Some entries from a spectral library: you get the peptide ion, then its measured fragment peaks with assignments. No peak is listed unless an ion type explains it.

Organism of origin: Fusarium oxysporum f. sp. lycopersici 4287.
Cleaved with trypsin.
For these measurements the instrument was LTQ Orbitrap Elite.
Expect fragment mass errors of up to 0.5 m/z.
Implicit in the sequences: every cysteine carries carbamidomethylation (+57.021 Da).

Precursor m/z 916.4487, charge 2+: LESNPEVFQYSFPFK
129.1(174) y1-H2O+
147.1(210) y1+
215.1(570) a2+
243.1(795) b2+
276.2(193) y2-H2O+
294.2(149) y2+
312.3(136) b3-H2O+
330.3(191) b3+
373.2(134) y3-H2O+
391.2(999) y3+
392.2(186) y3+ iso1
426.3(122) b4-H2O+
524.3(99) b5-NH3+
538.4(309) y4+
539.4(132) y4+ iso1
625.4(298) y5+
626.6(97) y5+ iso1
642.5(96) a6+
653.3(135) b6-NH3+
769.6(173) b7+
788.5(264) y6+
1063.7(386) y8+
1162.8(210) y9+
1163.7(165) y9+ iso1
1388.7(122) y11+
1389.8(132) y11+ iso1
Estimated confidence: 99%